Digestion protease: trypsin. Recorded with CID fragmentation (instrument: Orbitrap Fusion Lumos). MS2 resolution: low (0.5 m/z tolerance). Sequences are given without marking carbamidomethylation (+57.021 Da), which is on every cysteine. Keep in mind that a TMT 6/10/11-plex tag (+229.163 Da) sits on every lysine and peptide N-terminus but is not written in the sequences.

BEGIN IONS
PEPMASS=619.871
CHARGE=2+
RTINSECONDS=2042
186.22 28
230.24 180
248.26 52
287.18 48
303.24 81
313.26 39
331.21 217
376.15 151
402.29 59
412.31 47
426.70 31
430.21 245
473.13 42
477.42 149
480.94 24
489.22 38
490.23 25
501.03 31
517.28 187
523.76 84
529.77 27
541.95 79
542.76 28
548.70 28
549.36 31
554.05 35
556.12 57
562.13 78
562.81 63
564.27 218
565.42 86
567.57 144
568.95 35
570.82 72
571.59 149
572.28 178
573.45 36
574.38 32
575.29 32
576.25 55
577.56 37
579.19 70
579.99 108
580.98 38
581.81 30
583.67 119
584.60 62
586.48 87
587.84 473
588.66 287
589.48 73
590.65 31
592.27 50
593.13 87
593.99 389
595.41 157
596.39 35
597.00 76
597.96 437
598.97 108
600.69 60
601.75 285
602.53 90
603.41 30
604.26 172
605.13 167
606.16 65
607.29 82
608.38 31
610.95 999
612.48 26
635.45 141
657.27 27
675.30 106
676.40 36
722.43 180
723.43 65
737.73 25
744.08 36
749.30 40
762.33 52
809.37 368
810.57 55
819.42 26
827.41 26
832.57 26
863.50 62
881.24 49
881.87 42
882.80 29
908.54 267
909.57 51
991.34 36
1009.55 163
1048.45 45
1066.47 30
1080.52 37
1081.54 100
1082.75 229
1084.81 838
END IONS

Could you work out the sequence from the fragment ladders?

Since the precursor at m/z 619.871 has charge 2+, its neutral mass is 1237.727 Da.

Starting from water plus a proton (19.018), the y series reads from the C-terminus:
y1 376.15: +357.13 = K(+229.16)
y3 564.27: +188.12 = possibly G + M, or S + T (order not shown)
y4 635.45: +71.18 = A
y5 722.43: +86.98 = S
y6 809.37: +86.94 = S
y7 908.54: +99.17 = V
MH+ exceeds the last y ion by 330.19, corresponding to T with the terminal +229.16

From the N-terminus, the b series, with one proton (1.007) as its origin:
b1 331.21: +330.20 = T with the terminal +229.16
b2 430.21: +99.00 = V
b3 517.28: +87.07 = S
b4 604.26: +86.98 = S
b5 675.30: +71.04 = A
b6 762.33: +87.03 = S
b7 863.50: +101.17 = T
From the last b ion to the whole peptide (MH+, less water): 357.22 = K(+229.16)

The matching sequence is TVSSASTK, which has a calculated mass of 1237.728 Da.

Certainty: 99%
Ions assigned:
303.24 → a1
331.21 → b1
376.15 → y1
402.29 → a2
412.31 → b2-18
430.21 → b2
489.22 → a3
517.28 → b3
564.27 → y3
565.42 → y3 isotope
576.25 → a4
604.26 → b4
610.95 → prec-18^2
635.45 → y4
657.27 → b5-18
675.30 → b5
676.40 → b5 isotope
722.43 → y5
723.43 → y5 isotope
762.33 → b6
809.37 → y6
863.50 → b7
908.54 → y7
909.57 → y7 isotope